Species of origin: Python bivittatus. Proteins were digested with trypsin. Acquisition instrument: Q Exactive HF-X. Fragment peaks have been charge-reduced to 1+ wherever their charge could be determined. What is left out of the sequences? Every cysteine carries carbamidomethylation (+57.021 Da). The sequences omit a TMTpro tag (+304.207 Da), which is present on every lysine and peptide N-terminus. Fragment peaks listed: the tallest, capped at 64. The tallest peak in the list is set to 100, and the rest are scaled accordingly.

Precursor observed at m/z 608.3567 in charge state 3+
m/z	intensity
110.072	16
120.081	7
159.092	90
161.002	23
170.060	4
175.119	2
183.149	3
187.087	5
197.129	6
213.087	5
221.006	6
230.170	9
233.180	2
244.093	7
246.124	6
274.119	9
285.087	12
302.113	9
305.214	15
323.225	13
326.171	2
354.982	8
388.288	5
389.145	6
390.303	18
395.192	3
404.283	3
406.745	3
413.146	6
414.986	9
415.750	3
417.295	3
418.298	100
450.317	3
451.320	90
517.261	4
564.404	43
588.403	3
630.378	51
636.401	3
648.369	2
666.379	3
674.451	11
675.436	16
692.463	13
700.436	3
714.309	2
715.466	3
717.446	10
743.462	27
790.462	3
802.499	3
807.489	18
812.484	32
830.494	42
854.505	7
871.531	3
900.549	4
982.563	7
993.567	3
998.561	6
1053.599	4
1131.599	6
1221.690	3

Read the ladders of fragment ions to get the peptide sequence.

With a charge of 3+, the precursor at m/z 608.3567 amounts to 1822.048 Da as a neutral molecule.

Reading the y ions from the C-terminus, with water plus a proton (19.018) as the start:
y1 451.320: +432.302 = K(+304.21)
y2 564.404: +113.084 = L/I
y3 692.463: +128.059 = Q
y4 807.489: +115.026 = D
y5 993.567: +186.078 = W
Last y ion to whole peptide (MH+): 829.49 = a gap, left open

b-ion ladder, read starting at the N-terminus, from a single proton (1.007):
b1 418.298: +417.291 = L/I with the terminal +304.21
b3 630.378: +212.080 = possibly D + P (order not shown)
b4 743.462: +113.084 = L/I
b5 830.494: +87.032 = S
b7 1131.599: +301.105 = possibly D + W (order not shown)
Final b -> MH+ less water: 673.45 = a gap, left open

Reading, N- to C-terminus: L{212.080}LSWDQLK (unresolved stretches are given as masses). Leu and Ile weigh the same, so both are written L.

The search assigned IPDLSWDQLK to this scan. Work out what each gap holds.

212.080 = PD (calculated 212.080)
Total: 1822.049 Da calculated, 1822.048 Da from the precursor.

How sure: 99%
Annotation:
m/z 159.092: imm. W
m/z 213.087: internal PD
m/z 244.093: internal DQ
m/z 246.124: internal SW-CO
m/z 274.119: internal SW
m/z 302.113: internal WD
m/z 305.214: tag ion
m/z 326.171: internal PDL
m/z 389.145: internal SWD
m/z 390.303: a1+
m/z 418.298: b1+
m/z 451.320: y1+
m/z 564.404: y2+
m/z 630.378: b3+
m/z 674.451: y3-H2O+
m/z 675.436: y3-NH3+
m/z 692.463: y3+
m/z 714.309: internal PDLSWD
m/z 715.466: a4+
m/z 743.462: b4+
m/z 790.462: y4-NH3+
m/z 802.499: a5+
m/z 807.489: y4+
m/z 812.484: b5-H2O+
m/z 830.494: b5+
m/z 993.567: y5+
m/z 998.561: b6-H2O+
m/z 1131.599: b7+